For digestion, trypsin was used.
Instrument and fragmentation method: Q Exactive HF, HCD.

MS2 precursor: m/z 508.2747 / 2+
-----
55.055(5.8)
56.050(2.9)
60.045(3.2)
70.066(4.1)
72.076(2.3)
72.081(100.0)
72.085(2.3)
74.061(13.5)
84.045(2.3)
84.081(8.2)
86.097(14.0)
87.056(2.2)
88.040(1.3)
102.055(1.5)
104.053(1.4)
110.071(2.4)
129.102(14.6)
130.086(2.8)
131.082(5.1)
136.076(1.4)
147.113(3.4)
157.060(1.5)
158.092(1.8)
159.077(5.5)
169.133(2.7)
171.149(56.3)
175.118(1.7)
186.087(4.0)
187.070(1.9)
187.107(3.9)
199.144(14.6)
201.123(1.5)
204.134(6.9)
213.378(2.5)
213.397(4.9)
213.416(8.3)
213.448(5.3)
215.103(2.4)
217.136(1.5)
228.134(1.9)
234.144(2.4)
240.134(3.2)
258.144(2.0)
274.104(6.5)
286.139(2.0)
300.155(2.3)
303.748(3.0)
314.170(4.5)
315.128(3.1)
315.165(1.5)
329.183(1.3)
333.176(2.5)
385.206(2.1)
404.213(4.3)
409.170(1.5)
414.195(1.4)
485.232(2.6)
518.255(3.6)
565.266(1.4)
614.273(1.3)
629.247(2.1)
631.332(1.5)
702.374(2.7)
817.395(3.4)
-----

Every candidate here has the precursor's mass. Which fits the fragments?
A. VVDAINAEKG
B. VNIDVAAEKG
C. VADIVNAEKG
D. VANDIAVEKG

(A)
A count of matched b and y ions gives 10 for A, 3 for B, 5 for C and 2 for D.

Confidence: firm
Peak identities:
m/z 72.081: imm(V)
m/z 171.149: a2
m/z 199.144: b2
m/z 86.097: imm(L/I)
m/z 84.081: imm(K-NH3)
m/z 204.134: y2
m/z 159.077: internal DA-CO
m/z 314.170: b3
m/z 404.213: y4
m/z 186.087: internal NA
m/z 187.107: y2-NH3
m/z 518.255: y5
m/z 817.395: y8
m/z 240.134: internal EK-H2O
m/z 315.128: internal NAE
m/z 702.374: y7
m/z 333.176: y3
m/z 215.103: internal VD
m/z 84.045: imm(E-H2O)
m/z 300.155: internal DAI
m/z 87.056: imm(N)
m/z 385.206: b4
m/z 286.139: internal VDA
m/z 258.144: internal EK
m/z 228.134: internal IN
m/z 187.070: internal DA
m/z 158.092: internal NA-CO
m/z 315.165: y3-H2O
m/z 102.055: imm(E)
m/z 631.332: y6
m/z 414.195: internal DAIN
m/z 329.183: internal AEK
m/z 88.040: imm(D)